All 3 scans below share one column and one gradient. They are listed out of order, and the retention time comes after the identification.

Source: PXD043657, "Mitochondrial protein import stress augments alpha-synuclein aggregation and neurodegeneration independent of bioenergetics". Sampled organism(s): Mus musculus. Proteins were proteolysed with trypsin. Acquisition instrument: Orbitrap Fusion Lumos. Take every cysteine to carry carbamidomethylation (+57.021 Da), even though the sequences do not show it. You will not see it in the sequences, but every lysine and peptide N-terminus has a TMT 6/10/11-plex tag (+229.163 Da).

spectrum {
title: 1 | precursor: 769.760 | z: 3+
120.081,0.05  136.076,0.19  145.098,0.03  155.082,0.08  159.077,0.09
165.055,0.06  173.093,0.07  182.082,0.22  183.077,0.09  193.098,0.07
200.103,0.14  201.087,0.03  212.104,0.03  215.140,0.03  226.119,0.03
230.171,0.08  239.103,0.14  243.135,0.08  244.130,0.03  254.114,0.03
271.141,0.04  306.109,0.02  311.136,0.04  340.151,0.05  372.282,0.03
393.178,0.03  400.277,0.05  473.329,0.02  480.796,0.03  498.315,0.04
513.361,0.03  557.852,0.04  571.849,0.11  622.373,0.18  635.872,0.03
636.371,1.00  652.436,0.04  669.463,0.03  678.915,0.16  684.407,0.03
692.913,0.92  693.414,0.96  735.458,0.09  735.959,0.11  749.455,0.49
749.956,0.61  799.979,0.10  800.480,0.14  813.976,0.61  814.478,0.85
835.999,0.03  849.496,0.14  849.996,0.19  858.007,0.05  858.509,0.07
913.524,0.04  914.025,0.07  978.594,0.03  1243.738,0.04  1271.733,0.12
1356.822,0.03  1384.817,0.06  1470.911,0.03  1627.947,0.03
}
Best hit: GIIRPGTAFELLEAQAATGY
Confidence in the match: almost certain
Identified fragments: y1 = 182.08; y2 = 239.10; y3 = 340.15; b2 = 400.28; b3 = 513.36; b4 = 669.46; b8 2+ = 498.32; b9 2+ = 571.85; b10 = 1271.73; b10 2+ = 636.37; b11 = 1384.82; b11 2+ = 692.91; b12 2+ = 749.46; b13 2+ = 813.98; b14 2+ = 849.50; b15 2+ = 913.52; y4-H2O = 393.18; b4-NH3 = 652.44; b8-NH3 = 978.59; a2 = 372.28; a10 = 1243.74; a11 = 1356.82; internal-TA-CO = 145.10; internal-PG = 155.08; internal-GT = 159.08; internal-TA = 173.09; internal-EA-H2O = 183.08; internal-AQ = 200.10; internal-EA = 201.09; internal-EL-CO = 215.14; internal-AAT-H2O = 226.12; internal-EL = 243.14; internal-AAT = 244.13; internal-AQA = 271.14; immonium F = 120.08; immonium Y = 136.08; whole tag = 230.17; b11 2+ M+1 = 693.41; b12 2+ M+1 = 749.96; b13 2+ M+1 = 814.48; b14 2+ M+1 = 850.00; b15 2+ M+1 = 914.03
RT (min): 121.2

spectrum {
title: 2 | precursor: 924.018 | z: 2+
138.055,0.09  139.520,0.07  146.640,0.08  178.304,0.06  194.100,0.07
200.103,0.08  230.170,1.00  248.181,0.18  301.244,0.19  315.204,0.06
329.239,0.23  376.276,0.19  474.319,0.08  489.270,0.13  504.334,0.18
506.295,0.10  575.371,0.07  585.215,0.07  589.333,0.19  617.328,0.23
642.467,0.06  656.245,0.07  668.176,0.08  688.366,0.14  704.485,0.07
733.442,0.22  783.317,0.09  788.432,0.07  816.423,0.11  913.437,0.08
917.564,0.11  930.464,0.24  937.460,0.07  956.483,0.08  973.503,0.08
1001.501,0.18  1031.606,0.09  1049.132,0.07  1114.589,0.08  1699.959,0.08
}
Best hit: VCQAQNALGTAQK
Confidence in the match: almost certain
Identified fragments: y1 = 376.28; y2 = 504.33; y3 = 575.37; y5 = 733.44; y7 = 917.56; y8 = 1031.61; b1 = 329.24; b2 = 489.27; b3 = 617.33; b4 = 688.37; b5 = 816.42; b6 = 930.46; b7 = 1001.50; b8 = 1114.59; b6-NH3 = 913.44; a1 = 301.24; a3 = 589.33; a5 = 788.43; a7 = 973.50; internal-QA = 200.10; whole tag = 230.17
RT (min): 68.0

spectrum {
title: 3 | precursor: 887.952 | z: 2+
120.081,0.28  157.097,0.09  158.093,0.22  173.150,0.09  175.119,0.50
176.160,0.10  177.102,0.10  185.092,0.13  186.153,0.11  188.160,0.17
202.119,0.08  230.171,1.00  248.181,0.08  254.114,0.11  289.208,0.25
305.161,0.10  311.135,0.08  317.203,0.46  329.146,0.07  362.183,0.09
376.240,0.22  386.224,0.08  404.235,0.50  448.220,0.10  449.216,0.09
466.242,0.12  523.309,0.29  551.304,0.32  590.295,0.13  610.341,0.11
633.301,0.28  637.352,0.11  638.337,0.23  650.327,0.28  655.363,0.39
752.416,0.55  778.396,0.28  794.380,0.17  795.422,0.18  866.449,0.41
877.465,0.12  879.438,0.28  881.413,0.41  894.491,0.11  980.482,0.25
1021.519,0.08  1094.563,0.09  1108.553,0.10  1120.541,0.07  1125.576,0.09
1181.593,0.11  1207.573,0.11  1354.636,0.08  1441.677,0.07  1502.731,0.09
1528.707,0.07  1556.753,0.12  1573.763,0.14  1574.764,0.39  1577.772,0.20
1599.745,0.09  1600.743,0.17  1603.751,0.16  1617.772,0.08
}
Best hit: SSFSR[+0.9840]VSGSPSSGFR
Confidence in the match: highly likely
Identified fragments: y1 = 175.12; y4 = 466.24; y6 = 650.33; y8 = 794.38; y9 = 881.41; y10 = 980.48; b1 = 317.20; b2 = 404.24; b3 = 551.30; b4 = 638.34; b5 = 795.42; b6 = 894.49; b9 = 1125.58; y1-NH3 = 158.09; y2-NH3 = 305.16; y3-NH3 = 362.18; y4-NH3 = 449.22; y6-NH3 = 633.30; y11-NH3 = 1120.54; y12-NH3 = 1207.57; y13-NH3 = 1354.64; y14-NH3 = 1441.68; b2-H2O = 386.22; b5-NH3 = 778.40; b6-NH3 = 877.47; b8-NH3 = 1021.52; b9-NH3 = 1108.55; a1 = 289.21; a2 = 376.24; a3 = 523.31; a4 = 610.34; precursor-NH3 2+ = 879.44; internal-SP-CO = 157.10; internal-SP = 185.09; internal-SGSP = 329.15; immonium F = 120.08; whole tag = 230.17
RT (min): 69.7